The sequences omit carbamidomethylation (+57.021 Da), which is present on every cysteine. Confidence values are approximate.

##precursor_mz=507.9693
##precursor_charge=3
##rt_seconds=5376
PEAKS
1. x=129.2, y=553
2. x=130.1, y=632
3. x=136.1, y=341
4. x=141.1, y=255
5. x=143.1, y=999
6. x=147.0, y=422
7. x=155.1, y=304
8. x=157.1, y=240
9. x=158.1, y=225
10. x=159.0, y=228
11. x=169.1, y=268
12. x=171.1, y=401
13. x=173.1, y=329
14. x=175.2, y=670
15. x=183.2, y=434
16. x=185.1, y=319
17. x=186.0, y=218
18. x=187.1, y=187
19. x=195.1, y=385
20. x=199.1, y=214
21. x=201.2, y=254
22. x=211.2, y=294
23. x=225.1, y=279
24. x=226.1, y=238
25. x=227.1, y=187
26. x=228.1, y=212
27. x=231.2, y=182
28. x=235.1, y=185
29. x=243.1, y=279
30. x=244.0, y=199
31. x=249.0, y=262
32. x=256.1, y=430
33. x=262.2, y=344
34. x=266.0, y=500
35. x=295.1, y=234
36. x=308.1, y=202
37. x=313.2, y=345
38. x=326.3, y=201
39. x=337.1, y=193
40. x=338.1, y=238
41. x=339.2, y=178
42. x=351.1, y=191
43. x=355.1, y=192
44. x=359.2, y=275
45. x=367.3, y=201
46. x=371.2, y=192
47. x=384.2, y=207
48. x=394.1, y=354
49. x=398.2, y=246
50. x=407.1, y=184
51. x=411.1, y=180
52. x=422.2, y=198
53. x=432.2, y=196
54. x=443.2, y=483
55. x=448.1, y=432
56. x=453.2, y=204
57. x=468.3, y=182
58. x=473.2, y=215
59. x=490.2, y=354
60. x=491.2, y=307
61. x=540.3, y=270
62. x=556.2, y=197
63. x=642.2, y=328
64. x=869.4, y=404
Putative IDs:
1. KVGVVGIGGLGHMGIK (confidence 99%)
Mods: none; Elemental formula: C68H120N20O17S; Monoisotopic mass: 1520.8861 Da; Error: -0.0 ppm; Bonds covered: 8 of 15; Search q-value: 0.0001; Protein: Aldehyde reductase YahK (yahK, P75691); Residues: 177-192; Species: Escherichia coli; Neutral mass: 1520.886 Da; Residues the ladder does not order: K1-V2, V4-G6, G9-L10, G11-H12, M13-I15
Ion assignments:
- y1, 147.0
- y4, 448.1
- y6, 642.2
- y8^2, 407.1
- y9, 869.4
- b2, 228.1
- b3^2, 143.1
- b6, 540.3
- y2-NH3, 243.1
- b4 or b9^2, 384.2

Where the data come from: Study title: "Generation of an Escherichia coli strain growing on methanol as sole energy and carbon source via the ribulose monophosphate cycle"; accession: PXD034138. The sample analysed here came from Escherichia coli. Sample conditions: material: cells. Digested with trypsin. The instrument used was Orbitrap Fusion Lumos. Fragments were measured at unit resolution, so match them within 0.5 m/z.